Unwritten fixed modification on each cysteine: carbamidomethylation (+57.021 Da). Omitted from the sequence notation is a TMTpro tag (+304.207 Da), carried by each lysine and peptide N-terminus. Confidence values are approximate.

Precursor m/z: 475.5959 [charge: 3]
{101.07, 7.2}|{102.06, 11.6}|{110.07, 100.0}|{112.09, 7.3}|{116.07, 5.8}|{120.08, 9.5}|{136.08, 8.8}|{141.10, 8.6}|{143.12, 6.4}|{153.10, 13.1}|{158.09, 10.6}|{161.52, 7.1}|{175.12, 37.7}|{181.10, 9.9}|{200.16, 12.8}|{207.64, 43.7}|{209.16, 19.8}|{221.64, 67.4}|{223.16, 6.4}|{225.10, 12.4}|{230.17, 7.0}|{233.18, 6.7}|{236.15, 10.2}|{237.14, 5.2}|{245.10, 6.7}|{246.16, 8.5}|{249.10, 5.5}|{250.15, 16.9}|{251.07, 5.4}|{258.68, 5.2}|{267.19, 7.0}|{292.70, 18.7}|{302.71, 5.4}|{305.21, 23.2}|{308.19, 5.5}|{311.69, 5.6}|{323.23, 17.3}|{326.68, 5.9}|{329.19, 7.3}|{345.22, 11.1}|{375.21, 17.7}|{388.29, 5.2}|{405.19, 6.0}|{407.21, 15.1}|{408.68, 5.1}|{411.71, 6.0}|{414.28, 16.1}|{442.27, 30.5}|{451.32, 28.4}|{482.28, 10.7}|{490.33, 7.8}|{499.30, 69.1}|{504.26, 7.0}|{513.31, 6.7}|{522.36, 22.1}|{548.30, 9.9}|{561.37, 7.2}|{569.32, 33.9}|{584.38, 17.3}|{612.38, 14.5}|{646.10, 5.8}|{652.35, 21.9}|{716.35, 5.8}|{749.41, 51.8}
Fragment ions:
- y1+ +R, 175.12
- y2+ +A, 246.16
- y3+ +V, 345.22
- y4+ +H, 482.28
- y5+ +S, 569.32
- y6+ +M[+15.9949], 716.35
- y7++ +P, 407.21
- b1+ +H, 442.27
- b1++, 221.64
- b2+ +G, 499.30
- b2++, 250.15
- b3+ +I, 612.38
- y1-NH3+, 158.09
- y6-CH4SO+, 652.35
- y7-CH4SO+, 749.41
- y7-CH4SO++, 375.21
- a1+, 414.28
- a3+, 584.38
- int. SH, 225.10
- int. HV, 237.14
- int. PM[+15.9949], 245.10
- immonium H, 110.07
- immonium R-NH3, 112.09
- intact tag, 305.21
Candidate: HGIPM[+15.9949]SHVAR (0.99)
Modifications: oxidation on M5
Precursor error: -1.4 ppm
Explained intensity: 60%
Bonds covered: 9 of 9
Precursor neutral mass: 1423.766 Da

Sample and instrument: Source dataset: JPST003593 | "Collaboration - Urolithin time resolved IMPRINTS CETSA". Sample organism: Homo sapiens. Sample details: strain: HEK293; material: cells; fraction: 8. Protein digestion was performed with trypsin. Fragmentation was carried out by HCD, with Q Exactive as the instrument.